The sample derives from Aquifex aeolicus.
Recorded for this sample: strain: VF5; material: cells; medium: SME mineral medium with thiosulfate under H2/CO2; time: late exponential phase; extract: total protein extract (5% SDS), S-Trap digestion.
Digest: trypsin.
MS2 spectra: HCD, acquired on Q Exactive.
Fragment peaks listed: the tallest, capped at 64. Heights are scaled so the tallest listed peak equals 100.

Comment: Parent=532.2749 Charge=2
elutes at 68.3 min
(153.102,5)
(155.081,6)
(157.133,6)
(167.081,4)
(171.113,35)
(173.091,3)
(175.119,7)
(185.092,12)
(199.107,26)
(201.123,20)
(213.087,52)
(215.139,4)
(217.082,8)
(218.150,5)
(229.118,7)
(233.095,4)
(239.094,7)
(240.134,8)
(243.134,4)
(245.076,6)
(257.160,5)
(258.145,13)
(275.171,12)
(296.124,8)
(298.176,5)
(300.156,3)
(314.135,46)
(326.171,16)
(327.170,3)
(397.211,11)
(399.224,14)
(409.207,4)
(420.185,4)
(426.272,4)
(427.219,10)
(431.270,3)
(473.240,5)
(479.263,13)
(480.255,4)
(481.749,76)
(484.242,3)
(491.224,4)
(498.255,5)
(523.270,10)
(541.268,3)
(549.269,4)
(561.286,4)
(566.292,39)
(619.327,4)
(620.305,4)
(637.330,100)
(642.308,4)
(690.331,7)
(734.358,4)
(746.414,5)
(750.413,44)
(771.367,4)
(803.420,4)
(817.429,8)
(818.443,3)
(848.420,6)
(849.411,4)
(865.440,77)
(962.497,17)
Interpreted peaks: 275.171: y2 +QK | 479.263: y4 +GF | 566.292: y5 +S | 637.330: y6 +A | 750.413: y7 +I | 865.440: y8 +D | 962.497: y9 +P | 481.749: y9^2 | 199.107: b2 +TP | 314.135: b3 +D | 427.219: b4 +I | 498.255: b5 +A | 642.308: b7 +SG | 257.160: y2-H2O | 258.145: y2-NH3 | 549.269: y5-NH3 | 620.305: y6-NH3 | 848.420: y8-NH3 | 473.240: y9-NH3^2 | 296.124: b3-H2O | 409.207: b4-H2O | 771.367: b8-H2O | 171.113: a2 | 399.224: a4 | 523.270: parent-H2O^2 | 185.092: int PD-CO | 201.123: int DI-CO | 213.087: int PD | 229.118: int DI | 300.156: int DIA | 326.171: int PDI | 397.211: int PDIA | 420.185: int SGFQ | 484.242: int PDIAS
Possible peptides:
1. TPDIASGFQK - very high, 99%
Formula: C47H74N12O16 | Precursor error: +0.6 ppm | Intensity explained: 83% | Backbone bonds with an ion: 8 of 9 | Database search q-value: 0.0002 | Protein: Isocitrate dehydrogenase [NADP] (icd, O67480) | Protein positions: 395-404 | Neutral mass: 1062.535 Da | Order taken from the database: Q9-K10